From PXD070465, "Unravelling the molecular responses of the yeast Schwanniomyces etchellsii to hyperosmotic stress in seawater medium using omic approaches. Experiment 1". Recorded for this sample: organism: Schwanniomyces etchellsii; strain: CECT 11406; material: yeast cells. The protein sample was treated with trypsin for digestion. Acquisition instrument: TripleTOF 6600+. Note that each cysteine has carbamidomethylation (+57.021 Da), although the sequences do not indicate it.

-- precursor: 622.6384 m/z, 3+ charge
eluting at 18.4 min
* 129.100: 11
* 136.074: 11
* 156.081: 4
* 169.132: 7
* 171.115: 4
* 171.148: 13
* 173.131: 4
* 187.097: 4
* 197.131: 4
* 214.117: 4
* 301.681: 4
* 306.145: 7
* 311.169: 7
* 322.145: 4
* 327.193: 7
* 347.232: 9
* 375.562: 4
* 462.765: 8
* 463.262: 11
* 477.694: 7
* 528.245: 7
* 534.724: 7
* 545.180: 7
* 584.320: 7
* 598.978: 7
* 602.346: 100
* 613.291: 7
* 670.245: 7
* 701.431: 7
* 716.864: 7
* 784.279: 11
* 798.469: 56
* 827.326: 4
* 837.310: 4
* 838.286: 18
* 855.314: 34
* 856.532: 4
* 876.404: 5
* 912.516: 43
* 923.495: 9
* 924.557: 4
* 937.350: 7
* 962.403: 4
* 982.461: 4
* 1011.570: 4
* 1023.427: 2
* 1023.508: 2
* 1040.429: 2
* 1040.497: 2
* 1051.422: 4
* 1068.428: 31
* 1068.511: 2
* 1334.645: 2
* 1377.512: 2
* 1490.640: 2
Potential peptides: {"FYDDENAVNPVPGTVTK": "99%"}
Modifications: none; Calculated mass: 1864.8843 Da; Error: +4.9 ppm; Share of listed intensity explained: 65%; Cleavages seen: 8 of 16; Neutral mass: 1864.893 Da; Stretches of unproven order: F1-E5, P12-T14, V15-K17
What each peak is:
136.074  imm. Y
214.117  internal VN
301.681  y6++
311.169  internal VNP
347.232  y3
602.346  y6
670.245  b5
701.431  y7
784.279  b6
798.469  y8
827.326  a7
837.310  b7-H2O
838.286  b7-NH3
855.314  b7
912.516  y9
937.350  b8-NH3
1011.570  y10
1040.429  a9
1068.428  b9